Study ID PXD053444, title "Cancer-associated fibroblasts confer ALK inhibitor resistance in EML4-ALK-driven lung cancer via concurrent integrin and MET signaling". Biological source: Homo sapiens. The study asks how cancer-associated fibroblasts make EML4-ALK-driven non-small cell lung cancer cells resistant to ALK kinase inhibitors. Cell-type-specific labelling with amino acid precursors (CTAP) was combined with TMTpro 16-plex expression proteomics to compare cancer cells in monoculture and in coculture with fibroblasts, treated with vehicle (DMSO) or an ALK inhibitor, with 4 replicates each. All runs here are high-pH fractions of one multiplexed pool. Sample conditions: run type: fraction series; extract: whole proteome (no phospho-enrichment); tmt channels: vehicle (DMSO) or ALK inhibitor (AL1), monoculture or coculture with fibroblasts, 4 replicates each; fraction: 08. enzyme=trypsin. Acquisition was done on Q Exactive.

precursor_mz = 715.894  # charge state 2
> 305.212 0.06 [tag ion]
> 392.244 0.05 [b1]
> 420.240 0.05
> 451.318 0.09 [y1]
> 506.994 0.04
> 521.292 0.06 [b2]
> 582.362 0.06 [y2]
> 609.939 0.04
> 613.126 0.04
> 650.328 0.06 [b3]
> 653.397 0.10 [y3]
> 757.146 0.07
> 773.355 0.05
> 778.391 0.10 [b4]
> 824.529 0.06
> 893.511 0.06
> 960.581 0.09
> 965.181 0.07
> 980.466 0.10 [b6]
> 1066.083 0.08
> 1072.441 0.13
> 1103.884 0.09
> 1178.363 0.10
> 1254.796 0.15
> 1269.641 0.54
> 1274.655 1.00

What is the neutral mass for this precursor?
The value is 1429.773 Da, the product of (m/z − 1.00728) and 2.

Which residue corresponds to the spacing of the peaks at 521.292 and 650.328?
Gap of 129.036 observed, consistent with residue mass 129.043 for glutamate (E).

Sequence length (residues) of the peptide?
7 residues.

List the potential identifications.
* [TMTpro]-SEEQAMK[TMTpro] - 99%